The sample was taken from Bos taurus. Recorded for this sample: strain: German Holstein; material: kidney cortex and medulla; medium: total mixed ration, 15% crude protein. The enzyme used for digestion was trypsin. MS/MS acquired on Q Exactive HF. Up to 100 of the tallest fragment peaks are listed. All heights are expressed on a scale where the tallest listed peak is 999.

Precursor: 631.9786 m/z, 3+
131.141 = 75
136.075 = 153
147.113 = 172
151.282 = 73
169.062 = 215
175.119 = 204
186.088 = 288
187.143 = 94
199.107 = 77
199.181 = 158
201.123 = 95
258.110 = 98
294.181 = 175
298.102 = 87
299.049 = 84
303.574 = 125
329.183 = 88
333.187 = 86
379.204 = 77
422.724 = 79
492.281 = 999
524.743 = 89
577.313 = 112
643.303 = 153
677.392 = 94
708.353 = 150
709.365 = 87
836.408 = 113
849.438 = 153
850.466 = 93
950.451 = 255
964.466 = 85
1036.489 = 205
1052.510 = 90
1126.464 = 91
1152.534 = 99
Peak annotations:
147.11  y1 +K
294.18  y2 +F
492.28  y4 +PT
849.44  y8
964.47  y9 +D
1152.53  y11 +TS
186.09  b2 +GQ
643.30  b7
169.06  b2-NH3
298.10  b3-NH3
199.11  int(PT)
201.12  int(VT)
258.11  int(QE)
329.18  int(SAGI)
Proposed peptides:
* GQESAGIVTSDGNSVPTFK | probable, 90%
Modifications: none; Monoisotopic mass: 1892.9116 Da; Mass error: +1.3 ppm; Backbone bonds with an ion: 8 of 18; Organism: Bos taurus; Precursor neutral mass: 1892.914 Da